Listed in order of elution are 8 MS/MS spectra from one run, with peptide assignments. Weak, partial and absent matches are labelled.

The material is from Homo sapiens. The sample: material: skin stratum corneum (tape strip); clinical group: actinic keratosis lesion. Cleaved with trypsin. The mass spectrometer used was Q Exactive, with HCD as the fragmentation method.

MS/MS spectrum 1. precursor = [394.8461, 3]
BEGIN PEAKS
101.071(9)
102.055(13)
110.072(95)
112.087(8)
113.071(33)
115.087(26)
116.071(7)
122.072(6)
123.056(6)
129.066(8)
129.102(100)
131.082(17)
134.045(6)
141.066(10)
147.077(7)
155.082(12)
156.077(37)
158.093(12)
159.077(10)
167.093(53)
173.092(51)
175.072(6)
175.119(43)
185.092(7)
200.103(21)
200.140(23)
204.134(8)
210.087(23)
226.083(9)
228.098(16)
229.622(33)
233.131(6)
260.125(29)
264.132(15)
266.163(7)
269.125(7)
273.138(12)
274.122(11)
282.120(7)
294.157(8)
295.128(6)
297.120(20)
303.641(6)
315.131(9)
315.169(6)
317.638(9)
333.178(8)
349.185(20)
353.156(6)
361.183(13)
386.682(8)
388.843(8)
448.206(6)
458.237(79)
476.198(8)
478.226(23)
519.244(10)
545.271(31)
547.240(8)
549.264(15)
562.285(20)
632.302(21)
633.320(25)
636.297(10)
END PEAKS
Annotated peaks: immonium E at 102.06, immonium H at 110.07, immonium R-NH3 at 112.09, a2+ at 131.08, b2-H2O+ at 141.07, y1-NH3+ at 158.09, b2+ at 159.08, y1+ at 175.12, b5++ at 274.12, internal-SHG at 282.12, b6++ at 317.64, y3+ at 349.19, b4+ at 353.16, p-H2O+++ at 388.84, internal-SHGH(cam) at 476.20, y4+ at 478.23, a5+ at 519.24, b5+ at 547.24, y5+ at 549.26, y6+ at 636.30
Proposed sequence: ASHGH(cam)SAESSR
Estimated confidence: very weak
Not ruled out: ASH(cam)GHSAESSR (very weak); (cam)-ASHGHSAESSR (very weak)

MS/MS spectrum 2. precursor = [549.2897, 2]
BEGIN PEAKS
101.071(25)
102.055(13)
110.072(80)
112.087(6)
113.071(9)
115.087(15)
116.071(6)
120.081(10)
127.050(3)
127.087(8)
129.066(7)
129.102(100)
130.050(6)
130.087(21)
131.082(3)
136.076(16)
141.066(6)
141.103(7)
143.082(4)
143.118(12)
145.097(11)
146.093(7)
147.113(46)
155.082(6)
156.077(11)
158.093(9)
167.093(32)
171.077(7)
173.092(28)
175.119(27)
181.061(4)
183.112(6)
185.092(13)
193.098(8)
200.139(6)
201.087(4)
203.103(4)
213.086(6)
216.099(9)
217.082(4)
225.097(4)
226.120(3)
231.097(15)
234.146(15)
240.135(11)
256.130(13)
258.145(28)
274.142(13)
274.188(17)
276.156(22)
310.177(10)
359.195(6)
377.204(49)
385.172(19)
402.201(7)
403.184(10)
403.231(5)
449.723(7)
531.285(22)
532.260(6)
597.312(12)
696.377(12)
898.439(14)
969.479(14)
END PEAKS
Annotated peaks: immonium E at 102.06, immonium H at 110.07, immonium R-NH3 at 112.09, y1-NH3+ at 158.09, y1+ at 175.12, b2-NH3+ at 183.11, b2+ at 200.14, y2+ at 274.19, b4-NH3+ at 385.17, b4+ at 402.20, y3+ at 403.23, y7++ at 449.72, y4+ at 597.31, y5+ at 696.38, y7+ at 898.44, y8+ at 969.48
Proposed sequence: KASDVH(cam)EVR
Estimated confidence: moderate
Not ruled out: -

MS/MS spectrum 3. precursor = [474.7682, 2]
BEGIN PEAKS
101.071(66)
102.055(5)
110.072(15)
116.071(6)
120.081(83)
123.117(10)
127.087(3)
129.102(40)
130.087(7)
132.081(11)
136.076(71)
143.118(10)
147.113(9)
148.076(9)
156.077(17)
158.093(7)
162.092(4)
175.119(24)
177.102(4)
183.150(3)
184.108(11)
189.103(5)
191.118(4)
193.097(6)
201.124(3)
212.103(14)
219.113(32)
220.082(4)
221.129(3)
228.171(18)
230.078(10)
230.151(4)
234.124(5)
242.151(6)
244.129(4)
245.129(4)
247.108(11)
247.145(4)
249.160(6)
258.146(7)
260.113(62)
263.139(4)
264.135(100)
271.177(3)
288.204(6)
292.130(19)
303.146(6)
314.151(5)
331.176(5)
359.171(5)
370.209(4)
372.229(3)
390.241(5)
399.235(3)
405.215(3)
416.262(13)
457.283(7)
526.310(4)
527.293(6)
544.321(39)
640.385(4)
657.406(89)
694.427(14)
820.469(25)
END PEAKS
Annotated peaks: a1+ at 101.07, immonium Y at 136.08, y1-NH3+ at 158.09, y1+ at 175.12, internal-LQ at 242.15, a2+ at 264.14, y2-NH3+ at 271.18, y2+ at 288.20, b2+ at 292.13, internal-LQQ at 370.21, y3-NH3+ at 399.24, b3+ at 405.22, y3+ at 416.26, y4-H2O+ at 526.31, y4-NH3+ at 527.29, y4+ at 544.32, y5-NH3+ at 640.39, y5+ at 657.41, y6+ at 820.47
Proposed sequence: (cam)-AYLQQLR
Estimated confidence: strong
Not ruled out: -
Elemental formula: C42H69N13O12; Share of listed intensity explained: 49%; Protein: Actin-related protein 2/3 complex subunit 3 (ARPC3, O15145)

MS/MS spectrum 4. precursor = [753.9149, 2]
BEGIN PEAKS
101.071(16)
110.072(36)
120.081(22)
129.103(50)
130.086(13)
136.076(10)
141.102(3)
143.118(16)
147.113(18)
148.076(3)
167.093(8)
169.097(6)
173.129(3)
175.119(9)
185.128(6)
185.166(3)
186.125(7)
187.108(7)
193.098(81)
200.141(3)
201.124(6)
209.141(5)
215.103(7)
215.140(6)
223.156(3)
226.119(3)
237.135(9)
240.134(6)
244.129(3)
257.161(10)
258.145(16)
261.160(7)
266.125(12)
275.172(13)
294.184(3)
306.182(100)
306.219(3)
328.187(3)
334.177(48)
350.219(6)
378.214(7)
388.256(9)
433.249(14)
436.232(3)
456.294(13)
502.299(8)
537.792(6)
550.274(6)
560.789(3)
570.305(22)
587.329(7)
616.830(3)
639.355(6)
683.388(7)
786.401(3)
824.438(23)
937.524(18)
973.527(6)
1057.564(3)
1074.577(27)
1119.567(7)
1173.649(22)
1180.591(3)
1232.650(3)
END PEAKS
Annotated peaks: immonium Q at 101.07, immonium H at 110.07, y1-H2O+ at 129.10, y1-NH3+ at 130.09, immonium Y at 136.08, y1+ at 147.11, a1+ at 193.10, internal-VH-CO at 209.14, internal-VH at 237.14, y2-H2O+ at 257.16, y2-NH3+ at 258.15, internal-QH at 266.13, y2+ at 275.17, a2+ at 306.18, b2+ at 334.18, internal-IVH at 350.22, y3+ at 388.26, b3+ at 433.25, internal-HLGQ at 436.23, y4+ at 502.30, y9++ at 537.79, b4+ at 570.31, y10++ at 587.33, b10++ at 616.83, y5+ at 639.36, b5+ at 683.39, y7+ at 824.44, y8+ at 937.52, y9-NH3+ at 1057.56, y9+ at 1074.58, b9+ at 1119.57, y10+ at 1173.65, b10+ at 1232.65
Proposed sequence: (cam)-YIVHLGQHNLQK
Estimated confidence: moderate
Not ruled out: -

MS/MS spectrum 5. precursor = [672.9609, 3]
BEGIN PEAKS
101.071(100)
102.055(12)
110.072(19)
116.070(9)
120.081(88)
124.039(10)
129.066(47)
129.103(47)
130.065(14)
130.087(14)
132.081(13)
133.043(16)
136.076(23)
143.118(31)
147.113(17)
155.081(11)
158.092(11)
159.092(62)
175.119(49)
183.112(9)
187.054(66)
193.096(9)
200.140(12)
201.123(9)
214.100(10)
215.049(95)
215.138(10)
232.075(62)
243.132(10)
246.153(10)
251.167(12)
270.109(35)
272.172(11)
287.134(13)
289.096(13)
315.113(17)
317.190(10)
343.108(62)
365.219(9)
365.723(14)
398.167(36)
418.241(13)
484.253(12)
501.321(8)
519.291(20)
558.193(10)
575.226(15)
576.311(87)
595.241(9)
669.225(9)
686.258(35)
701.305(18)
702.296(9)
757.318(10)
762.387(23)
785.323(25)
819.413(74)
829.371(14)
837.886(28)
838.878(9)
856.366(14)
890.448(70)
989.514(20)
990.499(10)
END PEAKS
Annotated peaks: immonium Q at 101.07, internal-AG at 129.07, immonium C(cam) at 133.04, internal-PG at 155.08, y1-NH3+ at 158.09, immonium W at 159.09, y1+ at 175.12, a2+ at 187.05, b2+ at 215.05, y2+ at 246.15, internal-PGD at 270.11, internal-QC(cam) at 289.10, a3+ at 315.11, y3+ at 317.19, b3+ at 343.11, internal-QPGD at 398.17, y4+ at 418.24, y5+ at 519.29, y6+ at 576.31, internal-PGDQC(cam)Q at 686.26, y7+ at 762.39, y8+ at 819.41, y16-NH3++ at 829.37, y16++ at 837.89, y9+ at 890.45, y10+ at 989.51
Proposed sequence: C(pyrocam)AQPGDQC(cam)QVAGWGTTAAR
Estimated confidence: moderate
Not ruled out: -

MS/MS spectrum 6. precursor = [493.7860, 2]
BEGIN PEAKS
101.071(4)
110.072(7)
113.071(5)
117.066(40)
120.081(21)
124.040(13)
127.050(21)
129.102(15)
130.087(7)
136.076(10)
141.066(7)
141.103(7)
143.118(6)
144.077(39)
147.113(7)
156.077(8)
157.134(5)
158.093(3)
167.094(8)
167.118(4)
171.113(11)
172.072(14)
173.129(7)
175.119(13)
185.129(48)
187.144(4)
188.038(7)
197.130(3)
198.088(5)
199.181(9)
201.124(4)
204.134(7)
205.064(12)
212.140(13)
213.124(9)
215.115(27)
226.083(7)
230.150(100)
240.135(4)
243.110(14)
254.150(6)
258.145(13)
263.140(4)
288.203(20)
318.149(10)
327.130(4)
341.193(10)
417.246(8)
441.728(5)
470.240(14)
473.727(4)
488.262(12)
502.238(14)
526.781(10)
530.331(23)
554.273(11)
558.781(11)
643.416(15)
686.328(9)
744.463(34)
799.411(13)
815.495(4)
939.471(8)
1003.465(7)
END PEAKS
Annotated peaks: a1+ at 144.08, y1-NH3+ at 158.09, b1+ at 172.07, y1+ at 175.12, a2+ at 215.12, b2-NH3+ at 226.08, b2+ at 243.11, y2+ at 288.20, b3-NH3+ at 327.13, y3+ at 417.25, y4+ at 530.33, y5+ at 643.42, y6+ at 744.46, y7+ at 815.50
Proposed sequence: (cam)-NATILELR
Estimated confidence: strong
Not ruled out: -
Elemental formula: C42H75N13O14; Share of listed intensity explained: 27%; Protein: Desmoplakin (DSP, P15924)

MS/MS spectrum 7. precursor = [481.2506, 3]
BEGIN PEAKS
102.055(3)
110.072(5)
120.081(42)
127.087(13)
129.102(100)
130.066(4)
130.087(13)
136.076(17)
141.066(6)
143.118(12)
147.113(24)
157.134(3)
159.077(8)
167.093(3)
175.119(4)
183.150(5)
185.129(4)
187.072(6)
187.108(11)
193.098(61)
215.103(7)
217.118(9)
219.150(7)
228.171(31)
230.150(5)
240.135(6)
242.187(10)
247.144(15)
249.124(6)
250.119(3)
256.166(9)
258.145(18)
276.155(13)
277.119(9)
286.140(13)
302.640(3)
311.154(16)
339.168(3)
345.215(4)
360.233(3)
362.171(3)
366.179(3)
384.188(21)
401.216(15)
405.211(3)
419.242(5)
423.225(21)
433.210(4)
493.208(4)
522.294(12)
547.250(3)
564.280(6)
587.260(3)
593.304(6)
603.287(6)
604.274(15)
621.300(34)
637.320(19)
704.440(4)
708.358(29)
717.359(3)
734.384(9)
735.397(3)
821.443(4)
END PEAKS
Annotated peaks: none
Proposed sequence: no confident match

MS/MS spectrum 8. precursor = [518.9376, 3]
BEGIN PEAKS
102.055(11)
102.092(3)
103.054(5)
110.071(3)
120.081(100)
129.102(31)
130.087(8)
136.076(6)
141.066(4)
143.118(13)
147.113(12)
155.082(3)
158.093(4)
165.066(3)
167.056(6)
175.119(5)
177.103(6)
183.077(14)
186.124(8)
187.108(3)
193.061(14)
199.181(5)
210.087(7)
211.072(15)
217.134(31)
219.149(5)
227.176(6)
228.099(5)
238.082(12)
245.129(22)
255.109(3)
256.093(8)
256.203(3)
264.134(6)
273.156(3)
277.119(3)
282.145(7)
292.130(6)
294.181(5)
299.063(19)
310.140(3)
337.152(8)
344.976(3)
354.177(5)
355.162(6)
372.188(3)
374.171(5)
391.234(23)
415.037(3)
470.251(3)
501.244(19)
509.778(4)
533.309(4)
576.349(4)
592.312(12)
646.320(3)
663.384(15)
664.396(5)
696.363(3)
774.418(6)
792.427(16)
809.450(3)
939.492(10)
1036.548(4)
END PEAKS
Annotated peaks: immonium E at 102.06, immonium F at 120.08, y1-H2O+ at 129.10, y1-NH3+ at 130.09, y1+ at 147.11, a1+ at 158.09, internal-GK at 186.12, internal-SV at 187.11, internal-FP-CO at 217.13, internal-FP at 245.13, b2-H2O+ at 255.11, b2-NH3+ at 256.09, internal-SGK at 273.16, internal-FE at 277.12, y2+ at 294.18, b3-H2O+ at 354.18, b3-NH3+ at 355.16, b3+ at 372.19, internal-PFE at 374.17, y3+ at 391.23, y8++ at 470.25, b4-H2O+ at 501.24, y5+ at 576.35, y10++ at 592.31, internal-PFESGK at 646.32, y6+ at 663.38, y7-H2O+ at 774.42, y7+ at 792.43, y8+ at 939.49, y9+ at 1036.55
Proposed sequence: (cam)-QSVFPFESGKPFK
Estimated confidence: moderate
Not ruled out: -